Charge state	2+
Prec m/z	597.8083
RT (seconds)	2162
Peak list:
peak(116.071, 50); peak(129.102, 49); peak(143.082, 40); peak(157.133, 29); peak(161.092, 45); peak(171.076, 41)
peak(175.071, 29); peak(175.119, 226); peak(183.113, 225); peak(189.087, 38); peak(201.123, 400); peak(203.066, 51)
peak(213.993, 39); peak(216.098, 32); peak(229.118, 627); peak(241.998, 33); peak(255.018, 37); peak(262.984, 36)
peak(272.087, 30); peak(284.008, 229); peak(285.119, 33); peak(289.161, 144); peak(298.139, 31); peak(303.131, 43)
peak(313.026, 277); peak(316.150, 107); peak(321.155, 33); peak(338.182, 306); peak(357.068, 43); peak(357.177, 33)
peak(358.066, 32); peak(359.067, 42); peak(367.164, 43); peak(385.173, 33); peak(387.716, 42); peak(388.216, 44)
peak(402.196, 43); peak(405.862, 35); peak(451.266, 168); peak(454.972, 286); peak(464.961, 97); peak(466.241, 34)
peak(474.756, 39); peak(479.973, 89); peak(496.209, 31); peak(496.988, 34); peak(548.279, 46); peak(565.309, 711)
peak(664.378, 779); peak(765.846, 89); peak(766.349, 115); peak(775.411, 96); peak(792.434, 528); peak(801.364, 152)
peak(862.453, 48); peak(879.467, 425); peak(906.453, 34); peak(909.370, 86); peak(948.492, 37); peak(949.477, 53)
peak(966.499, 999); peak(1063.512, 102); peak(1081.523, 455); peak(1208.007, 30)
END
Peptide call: LDSSQVNLYR
Reliability: 99%
Chemical formula: C51H83N15O18
Theoretical neutral mass: 1193.6041 Da
Error: -1.7 ppm
Share of listed intensity explained: 69%
Bond coverage: 9 of 9
From protein: Zinc finger protein with KRAB and SCAN domains 4 (ZKSCAN4, Q969J2)
Location: 237-246
Protein's organism: Homo sapiens
Precursor neutral mass: 1193.602 Da
Order not shown by the fragments: none
Fragment ions:
966.499	y(8)+
664.378	y(5)+
565.309	y(4)+
229.118	b(2)+
792.434	y(6)+
1081.523	y(9)+
879.467	y(7)+
201.123	a(2)+
338.182	y(2)+
175.119	y(1)+
451.266	y(3)+
316.150	b(3)+
1063.512	y(9)-H2O+
775.411	y(6)-NH3+
949.477	y(8)-NH3+
203.066	internal-DS
548.279	y(4)-NH3+
402.196	internal-SSQV
303.131	internal-SSQ
948.492	y(8)-H2O+
385.173	b(4)-H2O+
321.155	y(2)-NH3+
285.119	internal-SSQ-H2O
216.098	internal-SQ
298.139	b(3)-H2O+
175.071	internal-SS

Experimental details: organism=Homo sapiens. The fragmentation method was HCD.